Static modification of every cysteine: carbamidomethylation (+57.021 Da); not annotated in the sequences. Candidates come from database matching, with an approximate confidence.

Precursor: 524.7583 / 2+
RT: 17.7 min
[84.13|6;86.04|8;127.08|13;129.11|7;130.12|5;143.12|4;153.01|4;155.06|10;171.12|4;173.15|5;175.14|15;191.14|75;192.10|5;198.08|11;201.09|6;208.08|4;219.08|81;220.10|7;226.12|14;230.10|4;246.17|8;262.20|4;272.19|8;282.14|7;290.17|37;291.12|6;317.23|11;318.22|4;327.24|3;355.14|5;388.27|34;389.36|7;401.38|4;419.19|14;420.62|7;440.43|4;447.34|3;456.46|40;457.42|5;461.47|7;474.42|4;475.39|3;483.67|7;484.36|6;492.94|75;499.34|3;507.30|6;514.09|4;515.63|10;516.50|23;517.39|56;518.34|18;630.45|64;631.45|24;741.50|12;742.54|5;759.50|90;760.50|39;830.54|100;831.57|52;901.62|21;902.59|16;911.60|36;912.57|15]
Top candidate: M(+15.99)AAELEAAAR
Confidence: 0.99
Modifications: oxidation on M1 | From protein: Ribosomal protein RPL4 (RPL4, S8ESF3) | Position in protein: 422-431 | Species: Toxoplasma gondii | Measured neutral mass: 1047.502 Da | Order not fixed by the main ion series: none
Explained peaks:
[84.13|6 = ?;86.04|8 = imm(L/I);127.08|13 = ?;129.11|7 = ?;130.12|5 = ?;143.12|4 = ?;153.01|4 = ?;155.06|10 = ?;171.12|4 = ?;173.15|5 = ?;175.14|15 = y1;191.14|75 = a2;192.10|5 = ?;198.08|11 = ?;201.09|6 = b2-H2O;208.08|4 = ?;219.08|81 = b2;220.10|7 = ?;226.12|14 = ?;230.10|4 = ?;246.17|8 = y2;262.20|4 = a3;272.19|8 = b3-H2O;282.14|7 = ?;290.17|37 = b3;291.12|6 = ?;317.23|11 = y3;318.22|4 = ?;327.24|3 = ?;355.14|5 = ?;388.27|34 = y4;389.36|7 = y4 isotope;401.38|4 = ?;419.19|14 = b4;420.62|7 = ?;440.43|4 = ?;447.34|3 = ?;456.46|40 = ?;457.42|5 = ?;461.47|7 = ?;474.42|4 = ?;475.39|3 = ?;483.67|7 = ?;484.36|6 = ?;492.94|75 = ?;499.34|3 = y5-H2O;507.30|6 = ?;514.09|4 = ?;515.63|10 = prec-H2O++;516.50|23 = ?;517.39|56 = y5;518.34|18 = y5 isotope;630.45|64 = y6;631.45|24 = y6 isotope;741.50|12 = y7-H2O;742.54|5 = y7-H2O isotope;759.50|90 = y7;760.50|39 = y7 isotope;830.54|100 = y8;831.57|52 = y8 isotope;901.62|21 = y9;902.59|16 = ?;911.60|36 = ?;912.57|15 = ?]

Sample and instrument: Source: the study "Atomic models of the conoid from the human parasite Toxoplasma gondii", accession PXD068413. Taxonomy: Toxoplasma gondii. Digest: trypsin. Measured on Orbitrap Eclipse. Expect fragment mass errors of up to 0.5 m/z.